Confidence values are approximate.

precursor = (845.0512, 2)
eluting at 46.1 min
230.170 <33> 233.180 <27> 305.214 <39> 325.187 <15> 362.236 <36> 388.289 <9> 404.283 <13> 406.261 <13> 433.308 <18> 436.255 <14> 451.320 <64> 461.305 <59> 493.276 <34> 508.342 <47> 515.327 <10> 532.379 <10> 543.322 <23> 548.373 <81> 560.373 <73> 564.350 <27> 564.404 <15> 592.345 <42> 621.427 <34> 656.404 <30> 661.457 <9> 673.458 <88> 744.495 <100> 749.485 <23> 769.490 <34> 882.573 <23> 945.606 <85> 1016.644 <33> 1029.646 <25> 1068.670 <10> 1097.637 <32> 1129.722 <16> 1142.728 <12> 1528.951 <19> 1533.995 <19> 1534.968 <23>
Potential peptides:
  (tmtpro)-GVVLAPVQLGK(tmtpro): 99%
Modifications: a TMTpro tag on the N-terminus and a TMTpro tag on K11; Molecular formula: C66[13C]14H139N15[15N]4O19; Precursor error: +1.9 ppm; Explained intensity: 57%; Species: Homo sapiens
Peak annotations: 451.320 (y1), 508.342 (y2), 621.427 (y3), 749.485 (y4), 945.606 (y6), 1016.644 (y7), 1129.722 (y8), 362.236 (b1), 461.305 (b2), 560.373 (b3), 673.458 (b4), 744.495 (b5), 1068.670 (b8), 433.308 (a2), 532.379 (a3), 325.187 (int. PVQ), 305.214 (cleaved tag)

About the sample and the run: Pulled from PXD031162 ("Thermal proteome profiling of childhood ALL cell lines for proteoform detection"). The sample was sourced from Homo sapiens. Recorded for this sample: material: cells; health: childhood B cell precursor acute lymphoblastic leukemia; extract: soluble protein after heat treatment; fraction: 56. The protease here was trypsin. MS instrument: Q Exactive HF | fragmentation: HCD.